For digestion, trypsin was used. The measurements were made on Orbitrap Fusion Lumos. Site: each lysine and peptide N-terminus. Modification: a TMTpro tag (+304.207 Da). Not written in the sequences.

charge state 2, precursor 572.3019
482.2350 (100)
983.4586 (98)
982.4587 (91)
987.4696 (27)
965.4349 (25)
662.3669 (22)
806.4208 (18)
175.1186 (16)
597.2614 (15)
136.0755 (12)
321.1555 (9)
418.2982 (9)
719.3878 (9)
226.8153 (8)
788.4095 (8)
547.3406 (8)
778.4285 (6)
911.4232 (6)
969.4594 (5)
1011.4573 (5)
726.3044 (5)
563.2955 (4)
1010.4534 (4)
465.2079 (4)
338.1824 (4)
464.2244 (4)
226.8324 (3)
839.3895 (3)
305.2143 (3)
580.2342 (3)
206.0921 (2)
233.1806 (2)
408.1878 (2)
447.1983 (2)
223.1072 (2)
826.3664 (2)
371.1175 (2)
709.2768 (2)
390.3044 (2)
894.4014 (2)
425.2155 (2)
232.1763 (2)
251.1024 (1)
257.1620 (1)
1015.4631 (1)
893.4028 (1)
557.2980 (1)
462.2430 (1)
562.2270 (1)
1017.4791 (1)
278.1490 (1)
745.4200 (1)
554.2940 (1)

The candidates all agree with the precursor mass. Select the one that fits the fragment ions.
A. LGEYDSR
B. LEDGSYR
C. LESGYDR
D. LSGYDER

Answer B: LEDGSYR. b and y ions that find a matching peak: 3 for A, 11 for B, 5 for C and 3 for D.

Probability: 99%
Peaks accounted for:
m/z 175.1186: y(1)+
m/z 338.1824: y(2)+
m/z 425.2155: y(3)+
m/z 482.2350: y(4)+
m/z 597.2614: y(5)+
m/z 726.3044: y(6)+
m/z 418.2982: b(1)+
m/z 547.3406: b(2)+
m/z 662.3669: b(3)+
m/z 719.3878: b(4)+
m/z 806.4208: b(5)+
m/z 321.1555: y(2)-NH3+
m/z 408.1878: y(3)-NH3+
m/z 464.2244: y(4)-H2O+
m/z 465.2079: y(4)-NH3+
m/z 580.2342: y(5)-NH3+
m/z 709.2768: y(6)-NH3+
m/z 788.4095: b(5)-H2O+
m/z 390.3044: a(1)+
m/z 778.4285: a(5)+
m/z 563.2955: parent-H2O++
m/z 223.1072: int. SY-CO
m/z 251.1024: int. SY
m/z 136.0755: imm Y
m/z 305.2143: intact tag